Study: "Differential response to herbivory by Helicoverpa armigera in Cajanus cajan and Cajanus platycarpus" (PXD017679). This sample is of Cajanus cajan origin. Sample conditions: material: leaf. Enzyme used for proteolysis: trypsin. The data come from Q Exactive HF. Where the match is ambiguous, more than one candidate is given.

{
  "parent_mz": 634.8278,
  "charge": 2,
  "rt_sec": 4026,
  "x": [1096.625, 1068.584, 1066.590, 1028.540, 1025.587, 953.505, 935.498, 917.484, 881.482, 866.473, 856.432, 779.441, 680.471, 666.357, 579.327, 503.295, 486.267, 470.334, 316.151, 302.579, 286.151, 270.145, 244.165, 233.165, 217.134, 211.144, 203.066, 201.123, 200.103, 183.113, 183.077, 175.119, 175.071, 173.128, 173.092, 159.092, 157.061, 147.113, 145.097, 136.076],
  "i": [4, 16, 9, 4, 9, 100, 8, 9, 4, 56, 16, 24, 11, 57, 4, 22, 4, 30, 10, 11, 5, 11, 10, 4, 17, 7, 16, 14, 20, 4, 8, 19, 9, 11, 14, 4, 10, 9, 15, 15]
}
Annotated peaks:
136.08,Y immonium
173.13,int IS-CO
175.07,a2
175.12,y1
183.11,int IS-H2O
201.12,int IS
203.07,b2
286.15,y2-NH3
316.15,b3
486.27,y4-NH3
503.30,y4
666.36,y5
779.44,y6
866.47,y7
935.50,y8-H2O
953.51,y8
1066.59,y9
Sequence: SDISSLYSLQR
Probability correct: 0.99
Mods: none
Molecular formula: C54H89N15O20
Precursor mass error: +0.2 ppm
Explained intensity: 61%
Bonds covered: 7 of 10
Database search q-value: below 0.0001
Source protein: Carboxyvinyl-carboxyphosphonate phosphorylmutase (KK1_019680, A0A151TDC7)
Residues: 334-344
Measured neutral mass: 1267.641 Da